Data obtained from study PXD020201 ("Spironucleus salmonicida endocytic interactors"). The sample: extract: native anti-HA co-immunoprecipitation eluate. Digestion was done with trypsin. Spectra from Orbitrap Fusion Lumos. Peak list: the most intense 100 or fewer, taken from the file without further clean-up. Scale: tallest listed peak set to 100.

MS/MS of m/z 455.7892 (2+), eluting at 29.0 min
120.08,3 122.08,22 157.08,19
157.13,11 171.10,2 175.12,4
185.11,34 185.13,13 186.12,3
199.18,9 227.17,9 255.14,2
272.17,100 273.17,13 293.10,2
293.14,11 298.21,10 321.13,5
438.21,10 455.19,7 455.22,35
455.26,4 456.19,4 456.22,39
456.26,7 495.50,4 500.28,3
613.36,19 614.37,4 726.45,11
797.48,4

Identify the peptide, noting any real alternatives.
LAILLDPR
Confidence: 0.99

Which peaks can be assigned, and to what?
a2+: 157.13
y1+: 175.12
b2+: 185.13
IL-CO internal: 199.18
IL internal: 227.17
y2-NH3+: 255.14
y2+: 272.17
y2+ iso1: 273.17
b3+: 298.21
y4+: 500.28
y5+: 613.36
y5+ iso1: 614.37
y6+: 726.45
y7+: 797.48

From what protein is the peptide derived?
Uncharacterized protein (SS50377_14935, V6LL49), residues 539 to 546.

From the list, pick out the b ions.
b2 and b3.

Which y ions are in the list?
y1, y2, y4, y5, y6 and y7.